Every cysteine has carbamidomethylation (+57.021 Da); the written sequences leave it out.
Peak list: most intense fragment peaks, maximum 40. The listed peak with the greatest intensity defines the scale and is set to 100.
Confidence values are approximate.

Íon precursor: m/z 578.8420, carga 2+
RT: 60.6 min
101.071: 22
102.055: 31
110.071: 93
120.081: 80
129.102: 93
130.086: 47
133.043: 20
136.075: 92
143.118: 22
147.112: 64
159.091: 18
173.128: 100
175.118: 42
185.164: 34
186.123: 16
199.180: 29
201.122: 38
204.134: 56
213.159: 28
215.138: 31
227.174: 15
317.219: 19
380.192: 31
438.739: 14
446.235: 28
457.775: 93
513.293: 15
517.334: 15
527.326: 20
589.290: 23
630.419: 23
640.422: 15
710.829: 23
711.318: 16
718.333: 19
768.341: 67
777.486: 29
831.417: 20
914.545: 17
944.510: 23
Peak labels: immonium E 102.055, immonium H 110.071, immonium F 120.081, y1-18 129.102, y1-17 130.086, y1 147.112, internal-IS-28 173.128, y2-18 186.123, internal-IL-28 199.180, internal-IS 201.122, y2 204.134, a2 215.138, internal-IL 227.174, y3 317.219, b3 380.192, y8^2 457.775, y9-18^2 513.293, y5 517.334, y6 630.419, y7 777.486, y8 914.545
Candidate: IEHFISILGK (confident, 99%)
PTMs: none
Calculated mass: 1155.6652 Da
Mass error: +3.7 ppm
Matched intensity: 63%
Backbone bonds with an ion: 7 of 9
Measured neutral mass: 1155.669 Da
Residues the ladder does not order: I1-E2, S6-I7

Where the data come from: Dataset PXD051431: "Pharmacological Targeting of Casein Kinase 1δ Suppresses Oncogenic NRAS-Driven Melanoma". Sample origin: Homo sapiens. Recorded for this sample: material: cells; treatment: bait: FLAG-S-USP46; extract: tandem affinity purification (anti-FLAG then S-protein). Cleaved with trypsin. The fragmentation method was HCD, and the measurements were made on Q Exactive.